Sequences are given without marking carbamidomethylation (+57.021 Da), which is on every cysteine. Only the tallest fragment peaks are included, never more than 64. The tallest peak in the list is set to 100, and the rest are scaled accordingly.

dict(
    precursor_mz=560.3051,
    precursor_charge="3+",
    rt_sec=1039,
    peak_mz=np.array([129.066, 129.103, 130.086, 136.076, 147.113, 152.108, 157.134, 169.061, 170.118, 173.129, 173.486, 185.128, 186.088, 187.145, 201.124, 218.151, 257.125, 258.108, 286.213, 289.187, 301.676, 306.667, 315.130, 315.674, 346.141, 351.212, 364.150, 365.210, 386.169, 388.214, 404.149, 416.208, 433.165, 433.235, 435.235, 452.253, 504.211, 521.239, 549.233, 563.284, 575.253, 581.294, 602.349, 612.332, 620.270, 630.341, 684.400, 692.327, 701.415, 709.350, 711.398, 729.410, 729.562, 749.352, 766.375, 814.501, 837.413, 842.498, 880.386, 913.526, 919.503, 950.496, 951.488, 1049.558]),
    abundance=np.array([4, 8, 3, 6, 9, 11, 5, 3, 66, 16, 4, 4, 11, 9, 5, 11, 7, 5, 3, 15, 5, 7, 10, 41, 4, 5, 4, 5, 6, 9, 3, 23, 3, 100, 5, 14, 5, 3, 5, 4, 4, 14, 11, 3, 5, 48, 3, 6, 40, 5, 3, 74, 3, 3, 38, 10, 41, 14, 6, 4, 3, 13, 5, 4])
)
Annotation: 147.113: y(1) | 218.151: y(2) | 289.187: y(3) | 452.253: y(4) | 581.294: y(5) | 709.350: y(6) | 766.375: y(7) | 837.413: y(8) | 950.496: y(9) | 1049.558: y(10) | 416.208: b(3) | 630.341: b(4) | 315.674: b(4)++ | 729.410: b(5) | 365.210: b(5)++ | 842.498: b(6) | 913.526: b(7) | 129.103: y(1)-H2O | 130.086: y(1)-NH3 | 201.124: y(2)-NH3 | 563.284: y(5)-H2O | 692.327: y(6)-NH3 | 749.352: y(7)-NH3 | 612.332: b(4)-H2O | 306.667: b(4)-H2O++ | 711.398: b(5)-H2O | 388.214: a(3) | 602.349: a(4) | 701.415: a(5) | 814.501: a(6) | 129.066: int(AG) | 157.134: int(LA-CO) | 185.128: int(LA) | 186.088: int(GQ) | 257.125: int(AGQ) | 258.108: int(QE) | 315.130: int(GQE) | 346.141: int(EYA-H2O) | 364.150: int(EYA) | 386.169: int(AGQE) | 136.076: immonium Y
Peptide call: RCVK(+86.04)VLAGQEYAAK
Estimated confidence: 90%
Molecular formula: C73H123N21O22S
Precursor error: +3.7 ppm
Share of listed intensity explained: 67%
Cleavages seen: 11 of 13
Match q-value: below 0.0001
Protein: Calcium/calmodulin-dependent protein kinase type II subunit alpha (Camk2a, P11798)
Species: Mus musculus

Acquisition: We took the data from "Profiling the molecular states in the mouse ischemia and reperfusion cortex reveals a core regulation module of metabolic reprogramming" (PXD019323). Material from Mus musculus was analysed. The enzyme used for digestion was trypsin. Fragmentation: HCD; instrument: Q Exactive Plus.